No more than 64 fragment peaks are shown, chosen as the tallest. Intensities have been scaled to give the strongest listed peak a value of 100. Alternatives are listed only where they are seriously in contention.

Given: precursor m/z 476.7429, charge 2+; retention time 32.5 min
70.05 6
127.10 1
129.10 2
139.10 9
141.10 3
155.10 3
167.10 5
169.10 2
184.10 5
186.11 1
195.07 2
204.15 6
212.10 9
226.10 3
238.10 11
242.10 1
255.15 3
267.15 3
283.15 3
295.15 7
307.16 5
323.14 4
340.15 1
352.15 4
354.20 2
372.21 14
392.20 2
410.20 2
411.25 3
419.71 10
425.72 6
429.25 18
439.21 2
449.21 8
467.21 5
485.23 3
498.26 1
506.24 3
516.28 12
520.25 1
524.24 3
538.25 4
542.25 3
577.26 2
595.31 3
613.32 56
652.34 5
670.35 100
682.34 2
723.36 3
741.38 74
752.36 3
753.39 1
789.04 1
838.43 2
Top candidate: (cam)-GPAGPSGPAGK
Conf.: 85%
Modifications: carbamidomethylation on the N-terminus | Elemental formula: C40H65N13O14 | Explained intensity: 75% | Backbone bonds with an ion: 7 of 10 | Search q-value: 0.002 | From protein: Collagen alpha-2(I) chain (COL1A2, P08123) | Position in protein: 1054-1064 | Protein's organism: Homo sapiens | Measured neutral mass: 951.471 Da
Explained peaks: 129.10 -> y1-H2O; 184.10 -> a2; 212.10 -> b2; 255.15 -> a3; 283.15 -> b3; 307.16 -> y7(2+); 340.15 -> b4; 372.21 -> y4; 410.20 -> int. PAGPS; 419.71 -> y10(2+); 429.25 -> y5; 467.21 -> int. PAGPSG; 498.26 -> y6-H2O; 506.24 -> b6-H2O; 516.28 -> y6; 524.24 -> b6; 595.31 -> y7-H2O; 613.32 -> y7; 652.34 -> y8-H2O; 670.35 -> y8; 723.36 -> y9-H2O; 741.38 -> y9; 838.43 -> y10

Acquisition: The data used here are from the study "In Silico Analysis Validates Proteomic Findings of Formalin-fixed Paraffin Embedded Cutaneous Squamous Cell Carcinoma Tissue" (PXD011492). The sample comes from Homo sapiens. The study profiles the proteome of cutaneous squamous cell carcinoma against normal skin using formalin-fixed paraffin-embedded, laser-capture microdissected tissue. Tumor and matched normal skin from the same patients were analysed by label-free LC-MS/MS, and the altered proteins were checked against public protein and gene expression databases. The sample: material: skin tissue, formalin-fixed paraffin-embedded, laser-capture microdissected; clinical group: normal skin. The proteins were cleaved with trypsin. Spectrometer: LTQ Orbitrap.